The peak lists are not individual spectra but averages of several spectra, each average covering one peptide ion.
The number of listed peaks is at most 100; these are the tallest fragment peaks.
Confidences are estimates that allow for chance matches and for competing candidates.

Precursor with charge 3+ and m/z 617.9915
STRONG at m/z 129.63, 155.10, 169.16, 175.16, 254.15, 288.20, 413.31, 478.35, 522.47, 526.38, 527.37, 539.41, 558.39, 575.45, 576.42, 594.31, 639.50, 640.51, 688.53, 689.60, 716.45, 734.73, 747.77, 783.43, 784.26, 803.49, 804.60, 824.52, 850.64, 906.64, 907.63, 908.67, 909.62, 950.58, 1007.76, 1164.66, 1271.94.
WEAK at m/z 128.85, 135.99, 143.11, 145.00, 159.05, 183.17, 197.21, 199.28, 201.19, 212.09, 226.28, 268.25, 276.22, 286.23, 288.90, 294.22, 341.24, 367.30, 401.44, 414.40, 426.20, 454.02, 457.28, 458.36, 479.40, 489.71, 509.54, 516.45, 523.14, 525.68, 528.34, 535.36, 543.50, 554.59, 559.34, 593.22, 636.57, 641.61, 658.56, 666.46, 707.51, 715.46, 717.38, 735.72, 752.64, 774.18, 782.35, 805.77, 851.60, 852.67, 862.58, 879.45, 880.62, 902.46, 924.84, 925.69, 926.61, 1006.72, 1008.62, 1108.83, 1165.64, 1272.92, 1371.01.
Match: GGPEPGVIGDAVDIPGVFR - 0.99
Elemental formula: C83H130N22O26 | Calculated monoisotopic mass: 1850.9527 Da | Intensity explained: 33% | Bond coverage: 11 of 18 | Residues whose order the peaks leave open: G1-P3, P5-V7, I8-D10, V17-F18
Peak assignments:
- y1, 175.16
- y4, 478.35
- y5, 575.45
- y5 2+, 288.20
- y6, 688.53
- y7, 803.49
- b3, 212.09
- b4, 341.24
- b7, 594.31
- b10, 879.45
- b11, 950.58
- b13, 1164.66
- b14 2+, 639.50
- b16 2+, 716.45
- y5-NH3, 558.39
- b12-H2O 2+, 516.45
- b8 or b16-H2O 2+, 707.51
- y4 iso1, 479.40
- y5 iso1, 576.42
- y6 iso1, 689.60
- y7 iso1, 804.60
- b13 iso1, 1165.64

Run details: This one is from Zea mays. Peptide fragmentation: HCD. MS2 resolution: low (0.5 m/z tolerance).